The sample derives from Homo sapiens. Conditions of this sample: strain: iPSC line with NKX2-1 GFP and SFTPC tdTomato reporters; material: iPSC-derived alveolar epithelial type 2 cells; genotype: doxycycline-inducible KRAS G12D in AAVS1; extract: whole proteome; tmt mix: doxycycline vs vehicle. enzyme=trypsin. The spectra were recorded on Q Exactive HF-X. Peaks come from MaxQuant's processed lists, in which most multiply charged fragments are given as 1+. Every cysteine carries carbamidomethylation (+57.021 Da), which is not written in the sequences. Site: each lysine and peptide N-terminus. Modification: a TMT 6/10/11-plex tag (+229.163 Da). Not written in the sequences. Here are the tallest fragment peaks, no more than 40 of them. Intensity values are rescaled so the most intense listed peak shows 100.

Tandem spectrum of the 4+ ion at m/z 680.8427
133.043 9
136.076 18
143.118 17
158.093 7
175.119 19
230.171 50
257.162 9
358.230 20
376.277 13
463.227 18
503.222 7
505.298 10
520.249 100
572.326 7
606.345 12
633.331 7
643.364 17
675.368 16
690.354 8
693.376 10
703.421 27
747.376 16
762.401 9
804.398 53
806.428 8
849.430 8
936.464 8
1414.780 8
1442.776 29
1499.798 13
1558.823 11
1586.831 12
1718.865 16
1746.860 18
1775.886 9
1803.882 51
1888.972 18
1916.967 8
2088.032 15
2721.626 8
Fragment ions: y1 +R 175.119, y5 463.227, y6 +G 520.249, y7 +I 633.331, y8 +G 690.354, y9 +G 747.376, y10 +G 804.398, b1 +Q 358.230, b2 +F 505.298, b3 +T 606.345, b4 +S 693.376, b9 1442.776, b10 +G 1499.798, b11 +S 1586.831, b12 +C 1746.860, b13 +G 1803.882, b14 +I 1916.967, b17 +GGG 2088.032, y1-17 158.093, y6-17 503.222, b4-18 675.368, b5-18 762.401, b6-18 849.430, b7-18 936.464, a9 1414.780, a12 1718.865, a13 1775.886, a14 1888.972, immonium C(cam) 133.043, cleaved tag 230.171
First choice: QFTSSSSMKGSCGIGGGIGGGSSR
Probability: 99%
Other candidates: none
Mods: only the fixed ones | Elemental formula: C105[13C]8H188N32[15N]2O39S2 | Calculated monoisotopic mass: 2719.3423 Da | Error: -0.2 ppm | Explained intensity: 81%